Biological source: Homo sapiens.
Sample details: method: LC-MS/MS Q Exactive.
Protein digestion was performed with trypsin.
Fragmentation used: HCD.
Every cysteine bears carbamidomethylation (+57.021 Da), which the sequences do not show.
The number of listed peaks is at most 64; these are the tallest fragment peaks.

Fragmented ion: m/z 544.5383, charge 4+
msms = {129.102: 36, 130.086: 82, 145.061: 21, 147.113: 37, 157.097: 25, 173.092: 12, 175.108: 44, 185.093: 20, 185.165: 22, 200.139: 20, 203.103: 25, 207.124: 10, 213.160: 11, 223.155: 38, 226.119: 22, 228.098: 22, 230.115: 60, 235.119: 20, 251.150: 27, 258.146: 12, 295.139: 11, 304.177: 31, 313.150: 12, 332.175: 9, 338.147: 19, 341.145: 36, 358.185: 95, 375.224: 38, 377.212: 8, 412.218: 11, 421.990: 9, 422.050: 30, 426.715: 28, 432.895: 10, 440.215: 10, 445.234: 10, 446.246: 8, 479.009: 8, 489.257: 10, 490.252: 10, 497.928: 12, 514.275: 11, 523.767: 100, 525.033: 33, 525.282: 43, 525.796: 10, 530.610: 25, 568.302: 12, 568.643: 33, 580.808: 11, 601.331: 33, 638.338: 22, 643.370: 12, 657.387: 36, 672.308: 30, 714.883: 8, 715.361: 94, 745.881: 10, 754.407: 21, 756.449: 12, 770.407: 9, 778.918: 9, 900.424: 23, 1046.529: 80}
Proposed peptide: (+43.01)-TTQVLVGHHIPPHPQDVEK - secure
PTMs: carbamylation on the N-terminus; Monoisotopic mass: 2174.1233 Da; Error: +0.4 ppm; Share of listed intensity explained: 65%; From protein: Protein adenylyltransferase FICD (FICD, Q9BVA6); Location: 311-329; Order not fixed by the main ion series: T2-Q3, G7-H8, H9-I10, P14-Q15, V17-E18
Peak assignments:
147.113,y1
375.224,y3
490.252,y4
715.361,y6
358.185,y6++
426.715,y7++
1046.529,y9
523.767,y9++
432.895,y11+++
745.881,y13++
530.610,y14+++
568.302,y15+++
601.331,y16+++
145.061,b1
377.212,b10+++
129.102,y1-H2O
130.086,y1-NH3
258.146,y2-H2O
228.098,b2-H2O
770.407,b14-H2O++
157.097,internal VG
185.165,internal VL-CO
207.124,internal PH-CO
213.160,internal VL
223.155,internal HI-CO
226.119,internal PQ
230.115,internal TQ
235.119,internal PH
251.150,internal HI
341.145,internal PQD
440.215,internal PQDV
445.234,internal GHHI
672.308,internal PPHPQD